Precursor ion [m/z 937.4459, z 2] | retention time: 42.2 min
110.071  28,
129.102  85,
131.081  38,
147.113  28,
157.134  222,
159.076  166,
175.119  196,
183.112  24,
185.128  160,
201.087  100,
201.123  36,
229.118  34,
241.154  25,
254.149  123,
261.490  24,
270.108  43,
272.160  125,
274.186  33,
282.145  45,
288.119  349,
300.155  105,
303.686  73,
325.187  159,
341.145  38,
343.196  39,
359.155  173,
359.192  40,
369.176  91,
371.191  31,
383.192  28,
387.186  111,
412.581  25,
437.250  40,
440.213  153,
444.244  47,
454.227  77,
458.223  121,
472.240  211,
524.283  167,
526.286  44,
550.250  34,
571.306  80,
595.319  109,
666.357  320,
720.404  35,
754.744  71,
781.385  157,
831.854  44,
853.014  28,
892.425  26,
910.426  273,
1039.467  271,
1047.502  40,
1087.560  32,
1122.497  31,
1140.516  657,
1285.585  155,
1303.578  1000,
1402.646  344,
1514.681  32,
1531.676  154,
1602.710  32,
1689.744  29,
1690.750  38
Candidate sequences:
1) AISAEVYTEEDAASYVR (secure, 99%)
Modified residues: none
Neutral mass: 1872.877 Da
Termini: one end was not made by the enzyme
Order taken from the database: A1-I2
Fragment matches:
  175.119 y1 +R
  274.186 y2 +V
  437.250 y3 +Y
  524.283 y4 +S
  595.319 y5 +A
  666.357 y6 +A
  781.385 y7 +D
  910.426 y8 +E
  1039.467 y9 +E
  1140.516 y10 +T
  1303.578 y11 +Y
  1402.646 y12 +V
  1531.676 y13 +E
  1689.744 y15 +SA
  185.128 b2 +AI
  272.160 b3 +S
  343.196 b4 +A
  472.240 b5 +E
  571.306 b6 +V
  1122.497 y10-H2O
  254.149 b3-H2O
  325.187 b4-H2O
  454.227 b5-H2O
  157.134 a2
  444.244 a5
  131.081 internal-SA-CO
  159.076 internal-SA
  183.112 internal-IS-H2O
  201.087 internal-AE
  201.123 internal-IS
  229.118 internal-EV
  270.108 internal-SAE-H2O
  282.145 internal-AEV-H2O
  288.119 internal-SAE
  300.155 internal-AEV
  387.186 internal-SAEV
  1690.750 y15 M+1

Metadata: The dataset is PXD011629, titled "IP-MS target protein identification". Experimental condition: material: SDS-PAGE gel band of immunoprecipitate; treatment: immunoprecipitation with monoclonal antibody; extract: antibody pull-down, in-gel digest. The proteins were cleaved with trypsin. Fragmentation mode: HCD.